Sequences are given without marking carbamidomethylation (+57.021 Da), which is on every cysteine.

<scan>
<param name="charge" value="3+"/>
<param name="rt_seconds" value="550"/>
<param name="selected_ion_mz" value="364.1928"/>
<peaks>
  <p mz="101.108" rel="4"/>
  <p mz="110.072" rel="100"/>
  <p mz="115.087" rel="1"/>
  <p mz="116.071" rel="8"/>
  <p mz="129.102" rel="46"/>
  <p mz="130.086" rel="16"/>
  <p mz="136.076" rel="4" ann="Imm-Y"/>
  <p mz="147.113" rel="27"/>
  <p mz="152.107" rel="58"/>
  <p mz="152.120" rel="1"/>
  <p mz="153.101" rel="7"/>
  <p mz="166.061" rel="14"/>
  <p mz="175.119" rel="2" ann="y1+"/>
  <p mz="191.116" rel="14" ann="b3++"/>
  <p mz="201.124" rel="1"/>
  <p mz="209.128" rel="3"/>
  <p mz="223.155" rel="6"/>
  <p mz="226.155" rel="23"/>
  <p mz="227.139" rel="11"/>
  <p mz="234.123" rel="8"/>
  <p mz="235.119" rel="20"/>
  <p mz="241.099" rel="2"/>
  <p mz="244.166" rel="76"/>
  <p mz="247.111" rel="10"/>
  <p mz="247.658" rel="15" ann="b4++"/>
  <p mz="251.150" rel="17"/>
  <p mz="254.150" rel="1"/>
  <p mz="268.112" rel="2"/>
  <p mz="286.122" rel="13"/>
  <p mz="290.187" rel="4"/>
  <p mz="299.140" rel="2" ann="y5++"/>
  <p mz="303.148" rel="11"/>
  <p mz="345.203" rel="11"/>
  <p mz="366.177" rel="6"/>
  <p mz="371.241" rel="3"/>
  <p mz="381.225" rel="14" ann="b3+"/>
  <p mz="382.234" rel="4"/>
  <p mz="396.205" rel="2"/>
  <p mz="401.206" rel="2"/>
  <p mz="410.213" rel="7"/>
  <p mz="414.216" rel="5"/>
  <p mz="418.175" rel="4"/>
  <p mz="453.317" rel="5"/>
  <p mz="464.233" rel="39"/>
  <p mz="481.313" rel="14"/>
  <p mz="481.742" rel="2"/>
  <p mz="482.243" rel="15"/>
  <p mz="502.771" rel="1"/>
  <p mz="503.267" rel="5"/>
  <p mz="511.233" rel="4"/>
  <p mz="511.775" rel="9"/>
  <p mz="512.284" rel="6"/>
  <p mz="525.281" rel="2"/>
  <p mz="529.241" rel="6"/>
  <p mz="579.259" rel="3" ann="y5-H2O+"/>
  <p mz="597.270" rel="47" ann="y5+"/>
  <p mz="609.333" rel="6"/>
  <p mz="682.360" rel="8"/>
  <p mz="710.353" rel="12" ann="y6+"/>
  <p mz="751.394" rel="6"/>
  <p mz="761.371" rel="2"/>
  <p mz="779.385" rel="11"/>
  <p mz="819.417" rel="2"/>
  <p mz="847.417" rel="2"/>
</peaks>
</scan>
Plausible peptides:
  (pyro)-QLRLGSYDR, 65%

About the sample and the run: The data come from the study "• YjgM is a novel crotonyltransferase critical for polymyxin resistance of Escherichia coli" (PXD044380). Sample source (organism): Escherichia coli. Whole-cell protein digested with trypsin; crotonyl-lysine peptides enriched with anti-crotonyl resin; nanoLC on a 15 cm C18 column with a 40 min gradient; NSI Q Exactive Plus MS/MS. Experimental condition: material: whole-cell protein; genotype: wild type; extract: crotonyl-lysine peptide enrichment. Digestion was done with trypsin. Acquired with HCD fragmentation.